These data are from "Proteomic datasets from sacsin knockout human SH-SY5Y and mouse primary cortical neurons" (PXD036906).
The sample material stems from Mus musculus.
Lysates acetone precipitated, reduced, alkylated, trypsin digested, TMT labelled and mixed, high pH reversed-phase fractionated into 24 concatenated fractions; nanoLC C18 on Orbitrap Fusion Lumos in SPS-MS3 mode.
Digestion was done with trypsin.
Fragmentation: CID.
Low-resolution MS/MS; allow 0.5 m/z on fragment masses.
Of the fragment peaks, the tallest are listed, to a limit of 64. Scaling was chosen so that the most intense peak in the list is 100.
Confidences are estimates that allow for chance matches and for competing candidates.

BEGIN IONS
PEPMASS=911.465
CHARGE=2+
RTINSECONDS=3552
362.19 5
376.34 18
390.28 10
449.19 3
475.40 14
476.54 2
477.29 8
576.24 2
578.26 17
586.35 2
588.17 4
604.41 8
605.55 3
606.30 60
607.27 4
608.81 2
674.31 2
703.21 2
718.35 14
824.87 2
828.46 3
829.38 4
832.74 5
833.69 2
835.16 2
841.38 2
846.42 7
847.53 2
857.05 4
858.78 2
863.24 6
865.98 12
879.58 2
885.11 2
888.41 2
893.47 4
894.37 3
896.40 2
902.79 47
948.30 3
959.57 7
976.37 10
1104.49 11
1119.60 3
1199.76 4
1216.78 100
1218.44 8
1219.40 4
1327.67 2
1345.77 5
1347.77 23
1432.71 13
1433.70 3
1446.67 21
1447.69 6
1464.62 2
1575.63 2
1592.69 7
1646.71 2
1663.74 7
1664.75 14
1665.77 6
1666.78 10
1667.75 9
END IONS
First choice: [TMT6plex]-C[Carbamidomethyl]SEPC[Carbamidomethyl]LQNEVK[TMT6plex] 0.99
Explained intensity: 80% | Backbone bonds with an ion: 10 of 10 | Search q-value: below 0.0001 | Protein match: Metabotropic glutamate receptor 2 (Grm2, Q14BI2) | Location: 500-510 | Protein's organism: Mus musculus | Neutral mass: 1820.915 Da
Identified fragments:
1216.78 → y8
606.30 → b3
902.79 → prec-H2O++
1347.77 → b9
1446.67 → b10
376.34 → y1
578.26 → a3
475.40 → y2
718.35 → y4
1432.71 → y10
1104.49 → b7
976.37 → b6
390.28 → b1
1218.44 → b8
604.41 → y3
477.29 → b2
846.42 → y5
959.57 → y6
863.24 → b5
1447.69 → b10 isotope
1345.77 → y9
362.19 → a1
1219.40 → b8 isotope
607.27 → b3 isotope
588.17 → b3-H2O
1199.76 → y8-NH3
829.38 → y5-NH3
449.19 → a2
605.55 → y3 isotope
1433.70 → y10 isotope
828.46 → y5-H2O
1119.60 → y7
608.81 → y8++
586.35 → y3-H2O
1327.67 → y9-H2O
476.54 → y2 isotope
847.53 → y5 isotope